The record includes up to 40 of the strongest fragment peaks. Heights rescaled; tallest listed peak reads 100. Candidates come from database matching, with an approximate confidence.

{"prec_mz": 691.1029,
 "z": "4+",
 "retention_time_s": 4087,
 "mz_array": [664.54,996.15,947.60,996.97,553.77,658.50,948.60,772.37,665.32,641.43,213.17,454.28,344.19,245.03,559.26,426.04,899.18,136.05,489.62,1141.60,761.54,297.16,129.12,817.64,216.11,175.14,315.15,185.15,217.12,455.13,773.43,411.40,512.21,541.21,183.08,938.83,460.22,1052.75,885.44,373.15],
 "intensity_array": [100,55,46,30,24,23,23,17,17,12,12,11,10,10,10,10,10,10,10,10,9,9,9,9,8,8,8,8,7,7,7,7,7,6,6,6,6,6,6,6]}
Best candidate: VSQMLVLPPFQGEGHGAQLMETVHR
Confidence in the match: confident
Mods: none
Chemical formula: C121H193N35O35S2
Calculated monoisotopic mass: 2760.3840 Da
Mass error: -0.5 ppm
Intensity explained: 59%
Backbone bonds with an ion: 13 of 24
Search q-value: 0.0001
Observed mass: 2760.382 Da
Order taken from the database: V1-Q3, M4-L5, V6-L7, F10-Q11, G12-H15, G16-Q18, V23-H24
Peak identities:
- y1, 175.14
- y3, 411.40
- y4, 512.21
- y5, 641.43
- y6, 772.37
- y7, 885.44
- y10, 1141.60
- y14^2, 761.54
- y16^2, 899.18
- y17^2, 947.60
- y18^2, 996.15
- y18^3, 664.54
- b3, 315.15
- b5, 559.26
- b3-H2O, 297.16
- b5-H2O, 541.21
- b6 or y18-H2O^3, 658.50
- y6 iso1, 773.43

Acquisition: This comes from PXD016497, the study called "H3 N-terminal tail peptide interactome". Taxonomy: Xenopus laevis. Conditions of this sample: material: egg extract; extract: biotinylated H3.3 N-terminal tail peptide pull-down, streptavidin beads. Proteins were proteolysed with trypsin. Fragmentation by HCD; spectra measured on Orbitrap Fusion. Fragments were measured at unit resolution, so match them within 0.5 m/z.